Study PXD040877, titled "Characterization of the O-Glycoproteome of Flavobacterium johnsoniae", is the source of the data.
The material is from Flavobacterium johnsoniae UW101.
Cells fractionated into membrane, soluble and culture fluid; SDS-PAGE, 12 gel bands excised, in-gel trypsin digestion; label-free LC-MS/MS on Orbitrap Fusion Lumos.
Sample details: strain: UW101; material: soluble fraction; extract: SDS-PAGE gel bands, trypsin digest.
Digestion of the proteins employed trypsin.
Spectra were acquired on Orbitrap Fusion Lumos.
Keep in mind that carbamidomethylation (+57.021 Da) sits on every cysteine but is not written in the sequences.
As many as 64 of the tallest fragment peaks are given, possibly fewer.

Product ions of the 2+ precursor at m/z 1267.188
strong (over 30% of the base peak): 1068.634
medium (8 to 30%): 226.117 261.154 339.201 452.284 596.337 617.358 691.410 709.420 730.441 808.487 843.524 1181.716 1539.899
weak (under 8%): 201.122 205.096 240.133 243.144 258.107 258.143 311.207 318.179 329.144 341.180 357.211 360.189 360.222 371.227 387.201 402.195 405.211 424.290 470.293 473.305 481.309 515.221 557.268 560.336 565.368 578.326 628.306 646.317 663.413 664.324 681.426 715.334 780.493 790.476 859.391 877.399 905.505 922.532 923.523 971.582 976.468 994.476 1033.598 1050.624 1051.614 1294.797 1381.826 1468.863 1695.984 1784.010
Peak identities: 1068.63 -> y10+, 617.36 -> y6+, 730.44 -> y7+, 339.20 -> int(IPQ), 226.12 -> int(PQ), 452.28 -> int(LIPQ), 261.15 -> y2+, 843.52 -> y8+, 596.34 -> int(PQILGS), 1181.72 -> y11+, 1539.90 -> y15+, 473.31 -> y4+, 1051.61 -> y10-NH3+, 560.34 -> y5+, 258.14 -> int(GLS), 360.22 -> y3+, 240.13 -> int(GLS-H2O), 1468.86 -> y14+, 1050.62 -> y10-H2O+, 1381.83 -> y13+, 646.32 -> b7-H2O+, 357.21 -> int(GSLV), 387.20 -> b4-H2O+, 976.47 -> b11-H2O+, 205.10 -> b2+, 201.12 -> int(LS), 405.21 -> b4+, 1695.98 -> y17+, 243.14 -> y2-H2O+, 877.40 -> b10-H2O+, 371.23 -> int(ILGS), 994.48 -> b11+, 971.58 -> y9+, 318.18 -> b3+, 664.32 -> b7+, 1294.80 -> y12+
Candidates:
1. FGLSSTASSGVASSLIPQILGSLVNK (prob. 0.99)
Mods: none; Intensity explained: 76%; Species: Flavobacterium johnsoniae; Order taken from the database: F1-G2, S5-A7, G10-V11, N25-K26